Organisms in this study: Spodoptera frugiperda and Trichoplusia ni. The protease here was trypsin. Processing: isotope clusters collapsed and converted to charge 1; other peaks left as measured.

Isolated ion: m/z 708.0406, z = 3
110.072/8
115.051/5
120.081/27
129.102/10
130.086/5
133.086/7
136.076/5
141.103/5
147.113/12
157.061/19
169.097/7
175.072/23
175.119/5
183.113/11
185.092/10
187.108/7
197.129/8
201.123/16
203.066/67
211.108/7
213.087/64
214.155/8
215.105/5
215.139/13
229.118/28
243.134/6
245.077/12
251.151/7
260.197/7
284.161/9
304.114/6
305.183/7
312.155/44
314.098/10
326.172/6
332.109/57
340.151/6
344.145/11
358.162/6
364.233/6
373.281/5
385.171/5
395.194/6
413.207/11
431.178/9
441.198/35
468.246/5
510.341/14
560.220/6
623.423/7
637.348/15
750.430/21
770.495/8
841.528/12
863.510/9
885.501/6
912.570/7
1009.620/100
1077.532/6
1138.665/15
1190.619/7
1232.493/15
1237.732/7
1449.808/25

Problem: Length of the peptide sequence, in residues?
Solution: Residues: 19.

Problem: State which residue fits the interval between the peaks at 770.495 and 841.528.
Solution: Peak-to-peak difference 71.033; matches alanine (A), residue mass 71.037.

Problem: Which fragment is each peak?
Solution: 147.113 -> y1 +K, 260.197 -> y2 +L, 373.281 -> y3 +L, 510.341 -> y4 +H, 623.423 -> y5 +L, 770.495 -> y6 +F, 841.528 -> y7 +A, 912.570 -> y8 +A, 1009.620 -> y9 +P, 1138.665 -> y10 +E, 1237.732 -> y11 +V, 1449.808 -> y13 +PD, 203.066 -> b2 +SD, 332.109 -> b3 +E, 431.178 -> b4 +V, 560.220 -> b5 +E, 129.102 -> y1-H2O, 130.086 -> y1-NH3, 314.098 -> b3-H2O, 175.072 -> a2, 304.114 -> a3, 141.103 -> internal-PA-CO, 169.097 -> internal-PA, 185.092 -> internal-PD-CO, 187.108 -> internal-DV-CO, 201.123 -> internal-EV-CO, 211.108 -> internal-EV-H2O, 213.087 -> internal-PD, 215.105 -> internal-DV, 215.139 -> internal-EL-CO, 229.118 -> internal-EV, 243.134 -> internal-EL, 245.077 -> internal-DE, 251.151 -> internal-LH, 312.155 -> internal-PDV, 326.172 -> internal-LPD, 340.151 -> internal-EVE-H2O, 344.145 -> internal-DEV, 358.162 -> internal-EVE, 364.233 -> internal-LHL, 441.198 -> internal-PDVE, 637.348 -> internal-PAAFLH, 110.072 -> immonium H, 120.081 -> immonium F

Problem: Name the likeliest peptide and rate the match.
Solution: SDEVELPDVEPAAFLHLLK 0.99